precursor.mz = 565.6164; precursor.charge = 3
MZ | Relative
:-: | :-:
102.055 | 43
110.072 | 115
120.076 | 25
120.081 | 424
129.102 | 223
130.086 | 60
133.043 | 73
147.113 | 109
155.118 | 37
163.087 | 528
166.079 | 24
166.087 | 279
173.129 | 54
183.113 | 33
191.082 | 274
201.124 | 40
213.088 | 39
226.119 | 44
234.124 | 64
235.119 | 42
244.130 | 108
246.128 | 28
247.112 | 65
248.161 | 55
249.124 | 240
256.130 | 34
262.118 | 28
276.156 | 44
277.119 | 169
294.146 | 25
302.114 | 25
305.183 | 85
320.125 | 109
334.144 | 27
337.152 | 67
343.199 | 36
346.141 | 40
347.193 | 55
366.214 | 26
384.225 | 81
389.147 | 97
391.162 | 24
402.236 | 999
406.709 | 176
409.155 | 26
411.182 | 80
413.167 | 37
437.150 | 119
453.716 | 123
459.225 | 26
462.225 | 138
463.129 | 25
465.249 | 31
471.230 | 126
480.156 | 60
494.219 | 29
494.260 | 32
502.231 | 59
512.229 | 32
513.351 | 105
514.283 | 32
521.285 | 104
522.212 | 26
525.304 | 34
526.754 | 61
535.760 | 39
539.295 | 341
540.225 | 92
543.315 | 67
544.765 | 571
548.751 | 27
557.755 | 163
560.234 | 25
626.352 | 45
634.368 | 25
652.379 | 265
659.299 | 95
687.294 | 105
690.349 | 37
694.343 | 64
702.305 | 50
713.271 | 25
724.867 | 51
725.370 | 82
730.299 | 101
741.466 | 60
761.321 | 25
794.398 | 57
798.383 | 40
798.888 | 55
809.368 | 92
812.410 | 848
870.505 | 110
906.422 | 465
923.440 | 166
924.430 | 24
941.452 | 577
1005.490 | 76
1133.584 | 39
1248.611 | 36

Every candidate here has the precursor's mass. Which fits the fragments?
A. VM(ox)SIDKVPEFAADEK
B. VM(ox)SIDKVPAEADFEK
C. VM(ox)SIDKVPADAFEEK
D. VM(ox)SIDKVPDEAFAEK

The peptide is VM(ox)SIDKVPDEAFAEK (D). Matched b and y ions by option: 14 for A, 13 for B, 13 for C and 16 for D.

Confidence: very high
Annotated peaks: 147.113 [y1] | 276.156 [y2] | 347.193 [y3] | 494.260 [y4] | 694.343 [y6] | 809.368 [y7] | 906.422 [y8] | 453.716 [y8++] | 1005.490 [y9] | 1133.584 [y10] | 1248.611 [y11] | 724.867 [y13++] | 798.383 [y14++] | 247.112 [b2] | 334.144 [b3] | 690.349 [b6] | 129.102 [y1-H2O] | 130.086 [y1-NH3] | 183.113 [b2-CH4SO] | 626.352 [b6-CH4SO] | 102.055 [immonium E] | 120.081 [immonium F] | 725.370 [y13++ 13C] | 798.888 [y14++ 13C]